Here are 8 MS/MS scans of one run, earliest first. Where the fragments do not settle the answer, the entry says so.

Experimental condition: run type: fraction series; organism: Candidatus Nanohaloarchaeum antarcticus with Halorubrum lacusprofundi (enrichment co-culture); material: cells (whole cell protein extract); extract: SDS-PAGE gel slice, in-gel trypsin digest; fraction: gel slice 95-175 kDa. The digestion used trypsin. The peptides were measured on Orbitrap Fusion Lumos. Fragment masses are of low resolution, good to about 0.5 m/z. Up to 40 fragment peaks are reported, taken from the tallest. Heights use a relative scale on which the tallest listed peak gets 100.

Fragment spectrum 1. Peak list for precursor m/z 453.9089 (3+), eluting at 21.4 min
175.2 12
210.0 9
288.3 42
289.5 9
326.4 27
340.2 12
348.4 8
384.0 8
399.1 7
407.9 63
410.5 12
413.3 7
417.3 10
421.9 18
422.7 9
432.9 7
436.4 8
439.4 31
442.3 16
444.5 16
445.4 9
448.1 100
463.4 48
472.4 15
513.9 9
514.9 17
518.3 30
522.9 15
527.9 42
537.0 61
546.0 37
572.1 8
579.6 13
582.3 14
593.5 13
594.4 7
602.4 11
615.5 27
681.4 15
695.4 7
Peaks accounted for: 175.2 (y1), 288.3 (y2), 326.4 (y7^3+), 340.2 (b6^2+), 417.3 (y3), 421.9 (b7^2+), 448.1 (parent-H2O^3+), 463.4 (b8-H2O^2+), 472.4 (b8^2+), 518.3 (y4), 527.9 (b9-H2O^2+), 537.0 (b9^2+), 546.0 (y9^2+), 593.5 (b10^2+), 681.4 (y5)
Sequence: IRGGH(cam)TYTEIR, probability 65%

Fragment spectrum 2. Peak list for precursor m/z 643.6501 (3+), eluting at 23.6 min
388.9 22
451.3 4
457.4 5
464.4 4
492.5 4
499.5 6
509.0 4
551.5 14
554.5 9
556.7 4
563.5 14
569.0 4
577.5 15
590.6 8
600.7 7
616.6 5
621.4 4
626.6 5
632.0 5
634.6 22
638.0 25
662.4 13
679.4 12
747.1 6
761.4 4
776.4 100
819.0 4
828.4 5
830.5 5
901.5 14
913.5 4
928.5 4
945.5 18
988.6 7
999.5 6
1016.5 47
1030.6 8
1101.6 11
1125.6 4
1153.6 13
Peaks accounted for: 388.9 (y7^2+), 457.4 (y8^2+), 464.4 (b8-H2O^2+), 509.0 (b9^2+), 577.5 (b10^2+), 634.6 (y12^2+), 638.0 (parent-H2O^3+), 662.4 (b5), 679.4 (y6), 747.1 (b14^2+), 776.4 (y7), 828.4 (b15^2+), 913.5 (y8), 945.5 (b8), 999.5 (b9-NH3), 1016.5 (b9), 1153.6 (b10)
Sequence: QYVRN(deam)GPEAHPGANYVR, probability 90%; or Q(deam)YVRNGPEAHPGANYVR, probability 5%
The doubt is over which residue is modified.
Error: -0.2 ppm

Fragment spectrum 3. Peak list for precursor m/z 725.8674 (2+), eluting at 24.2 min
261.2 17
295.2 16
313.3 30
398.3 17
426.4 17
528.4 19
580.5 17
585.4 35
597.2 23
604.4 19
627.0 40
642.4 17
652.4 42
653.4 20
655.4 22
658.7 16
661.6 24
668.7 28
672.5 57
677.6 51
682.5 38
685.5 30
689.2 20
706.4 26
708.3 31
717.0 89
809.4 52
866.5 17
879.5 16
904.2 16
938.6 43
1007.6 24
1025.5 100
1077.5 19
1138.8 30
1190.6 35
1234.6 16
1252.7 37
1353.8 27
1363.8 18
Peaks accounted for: 261.2 (y2), 295.2 (b3-H2O), 313.3 (b3), 398.3 (a4), 426.4 (b4), 528.4 (y5), 585.4 (y6), 627.0 (y12^2+), 642.4 (b6), 655.4 (y7-NH3), 672.5 (y7), 677.6 (y13^2+), 717.0 (parent-H2O^2+), 809.4 (y8), 866.5 (b8), 938.6 (y9), 1007.6 (y10-H2O), 1025.5 (y10), 1077.5 (b11), 1138.8 (y11), 1190.6 (b12), 1234.6 (y12-H2O), 1252.7 (y12), 1353.8 (y13)
Sequence: PTNLSEHSGPGLNK, probability 99%
Error: -0.7 ppm; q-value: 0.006

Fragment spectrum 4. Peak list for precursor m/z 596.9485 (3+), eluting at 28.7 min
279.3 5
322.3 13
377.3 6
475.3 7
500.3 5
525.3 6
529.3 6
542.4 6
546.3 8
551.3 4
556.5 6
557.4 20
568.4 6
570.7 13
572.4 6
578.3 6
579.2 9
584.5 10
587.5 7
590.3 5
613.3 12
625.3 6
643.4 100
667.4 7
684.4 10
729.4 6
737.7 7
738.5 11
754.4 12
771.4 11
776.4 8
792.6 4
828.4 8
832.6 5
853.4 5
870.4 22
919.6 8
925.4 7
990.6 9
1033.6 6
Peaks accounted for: 322.3 (y6^2+), 475.3 (y4), 500.3 (b10-H2O^2+), 525.3 (b5-NH3), 529.3 (y5-NH3), 542.4 (b5), 546.3 (y5), 579.2 (y11-H2O^2+), 613.3 (b6), 625.3 (y6-H2O), 643.4 (y6), 667.4 (b7-NH3), 684.4 (b7), 754.4 (y7-NH3), 771.4 (y7), 853.4 (b9-NH3), 870.4 (b9), 1033.6 (y9)
Sequence: INAENAAADFQPANEGR with an M+1 precursor, probability 99%
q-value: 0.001

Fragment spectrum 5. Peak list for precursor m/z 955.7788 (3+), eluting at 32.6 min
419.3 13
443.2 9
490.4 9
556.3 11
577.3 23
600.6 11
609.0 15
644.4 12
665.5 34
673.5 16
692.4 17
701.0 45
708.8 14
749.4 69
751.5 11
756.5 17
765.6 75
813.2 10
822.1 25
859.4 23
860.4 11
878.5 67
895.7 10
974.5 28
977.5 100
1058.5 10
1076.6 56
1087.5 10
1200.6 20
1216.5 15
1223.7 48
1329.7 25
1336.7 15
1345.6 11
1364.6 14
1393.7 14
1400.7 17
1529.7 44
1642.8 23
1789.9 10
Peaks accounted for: none
Sequence: no reliable match

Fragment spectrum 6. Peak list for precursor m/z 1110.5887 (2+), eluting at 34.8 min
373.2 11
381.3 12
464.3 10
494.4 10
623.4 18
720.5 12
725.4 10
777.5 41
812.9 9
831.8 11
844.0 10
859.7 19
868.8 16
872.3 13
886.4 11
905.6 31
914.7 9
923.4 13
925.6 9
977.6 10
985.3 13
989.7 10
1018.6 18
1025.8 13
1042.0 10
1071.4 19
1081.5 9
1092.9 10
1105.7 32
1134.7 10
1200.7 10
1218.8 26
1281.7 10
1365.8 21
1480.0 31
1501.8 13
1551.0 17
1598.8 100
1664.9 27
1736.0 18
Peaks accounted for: 381.3 (y3), 623.4 (y5), 720.5 (y6), 777.5 (y7), 859.7 (y16-H2O^2+), 868.8 (y16^2+), 905.6 (y8), 1018.6 (y9), 1025.8 (y19^2+), 1105.7 (y10), 1200.7 (y11-H2O), 1218.8 (y11), 1365.8 (y12), 1480.0 (y13), 1551.0 (y14), 1664.9 (y15), 1736.0 (y16)
Sequence: AVANEANANFISIKGPE(me)VFSK, probability 75%; or AVANEANANFISIKGPEVFSK(me), probability 5%
The doubt is over which residue is modified.

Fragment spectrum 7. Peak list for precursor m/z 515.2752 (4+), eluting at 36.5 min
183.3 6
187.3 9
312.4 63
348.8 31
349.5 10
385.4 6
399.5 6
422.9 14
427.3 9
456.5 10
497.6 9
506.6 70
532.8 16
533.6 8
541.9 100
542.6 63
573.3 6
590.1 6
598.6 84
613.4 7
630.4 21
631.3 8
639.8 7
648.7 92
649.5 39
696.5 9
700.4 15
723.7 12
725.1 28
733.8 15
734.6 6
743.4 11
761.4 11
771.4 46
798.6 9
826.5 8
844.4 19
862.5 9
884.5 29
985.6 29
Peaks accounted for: 312.4 (y2), 348.8 (y5^2+), 399.5 (y10^3+), 427.3 (y3), 506.6 (y8^2+), 541.9 (y9^2+), 573.3 (b5-H2O), 598.6 (y10^2+), 630.4 (b6-H2O), 648.7 (y11^2+ or b6), 696.5 (y5), 725.1 (y13-H2O^2+), 743.4 (b7-H2O), 761.4 (b7), 798.6 (y14-H2O^2+), 844.4 (b8-H2O), 862.5 (b8)
Sequence: QVDTFGLTLASLDLRDHR with an M+1 precursor, probability 99%
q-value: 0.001

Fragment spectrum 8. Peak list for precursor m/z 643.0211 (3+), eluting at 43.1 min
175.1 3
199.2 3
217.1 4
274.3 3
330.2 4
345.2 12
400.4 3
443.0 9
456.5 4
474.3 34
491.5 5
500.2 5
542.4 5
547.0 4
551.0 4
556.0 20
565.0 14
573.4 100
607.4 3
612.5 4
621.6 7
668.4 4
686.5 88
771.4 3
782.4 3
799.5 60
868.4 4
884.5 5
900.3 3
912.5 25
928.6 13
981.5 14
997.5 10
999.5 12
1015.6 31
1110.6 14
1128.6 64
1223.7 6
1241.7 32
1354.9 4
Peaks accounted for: none
Sequence: no confident match